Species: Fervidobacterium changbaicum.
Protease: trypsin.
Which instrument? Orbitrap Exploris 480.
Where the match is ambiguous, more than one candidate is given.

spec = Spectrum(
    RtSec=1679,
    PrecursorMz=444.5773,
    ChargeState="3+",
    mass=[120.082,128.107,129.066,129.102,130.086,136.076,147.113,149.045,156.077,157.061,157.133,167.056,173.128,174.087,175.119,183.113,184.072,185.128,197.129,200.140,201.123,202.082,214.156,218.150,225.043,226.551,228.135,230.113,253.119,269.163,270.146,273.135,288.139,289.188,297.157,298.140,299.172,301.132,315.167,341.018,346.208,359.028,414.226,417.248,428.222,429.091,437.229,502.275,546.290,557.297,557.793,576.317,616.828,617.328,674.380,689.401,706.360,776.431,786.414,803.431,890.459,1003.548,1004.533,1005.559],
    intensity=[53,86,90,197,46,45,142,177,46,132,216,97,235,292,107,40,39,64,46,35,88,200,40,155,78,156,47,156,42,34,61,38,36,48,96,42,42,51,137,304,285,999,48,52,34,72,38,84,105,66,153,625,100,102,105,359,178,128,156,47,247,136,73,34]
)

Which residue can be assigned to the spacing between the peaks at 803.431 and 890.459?
It works out to 87.028, which fits serine (S) (residue mass 87.032).

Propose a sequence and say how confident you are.
VTQLSEKELER
Conf.: near certain

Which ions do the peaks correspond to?
173.13 a2+, 175.12 y1+, 183.11 b2-H2O+, 201.12 b2+, 417.25 y3+, 502.28 y8++, 546.29 y4+, 557.30 y9-H2O++, 557.79 y9-NH3++, 616.83 y10++, 617.33 y10++ M+1, 674.38 y5+, 803.43 y6+, 890.46 y7+, 1003.55 y8+

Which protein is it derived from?
Glutamate dehydrogenase (CBS1_04315, A0ABX5QRC7), residues 121 to 131.